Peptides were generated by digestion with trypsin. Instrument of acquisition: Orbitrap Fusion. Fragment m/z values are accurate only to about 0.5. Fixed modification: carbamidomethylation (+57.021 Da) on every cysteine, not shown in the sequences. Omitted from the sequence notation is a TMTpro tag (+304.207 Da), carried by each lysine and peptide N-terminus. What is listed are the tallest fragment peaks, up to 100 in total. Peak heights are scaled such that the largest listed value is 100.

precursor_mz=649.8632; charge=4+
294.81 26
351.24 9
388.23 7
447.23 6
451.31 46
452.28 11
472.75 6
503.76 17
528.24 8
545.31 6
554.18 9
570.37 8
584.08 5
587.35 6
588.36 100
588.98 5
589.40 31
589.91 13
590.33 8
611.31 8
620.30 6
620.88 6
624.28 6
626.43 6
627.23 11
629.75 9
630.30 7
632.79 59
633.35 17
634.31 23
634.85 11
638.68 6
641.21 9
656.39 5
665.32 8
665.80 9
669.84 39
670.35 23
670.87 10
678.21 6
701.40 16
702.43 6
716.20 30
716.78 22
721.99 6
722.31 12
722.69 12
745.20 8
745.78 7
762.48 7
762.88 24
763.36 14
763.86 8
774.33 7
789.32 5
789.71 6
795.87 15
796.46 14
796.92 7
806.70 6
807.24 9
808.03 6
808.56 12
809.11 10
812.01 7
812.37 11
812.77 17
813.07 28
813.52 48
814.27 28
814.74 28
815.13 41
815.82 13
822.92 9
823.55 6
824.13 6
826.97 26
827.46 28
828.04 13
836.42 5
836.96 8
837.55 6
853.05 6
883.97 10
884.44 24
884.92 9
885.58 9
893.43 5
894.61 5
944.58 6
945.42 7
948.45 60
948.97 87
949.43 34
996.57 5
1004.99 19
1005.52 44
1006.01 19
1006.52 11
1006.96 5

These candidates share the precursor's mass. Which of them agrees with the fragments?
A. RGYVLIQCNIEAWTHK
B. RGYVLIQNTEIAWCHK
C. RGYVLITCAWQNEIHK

C = RGYVLITCAWQNEIHK.

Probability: 99%
Peak assignments:
588.36 y2
948.97 b13^2
451.31 y1
1005.52 b14^2
669.84 b9^2
716.20 b15^3
294.81 y2^2
826.97 b11^2
762.88 b10^2
634.31 b8^2
701.40 y3
795.87 y10^2
452.28 y1 iso1
883.97 b12^2
665.32 y8^2
762.48 b4-H2O
702.43 y3 iso1
944.58 y5
893.43 b5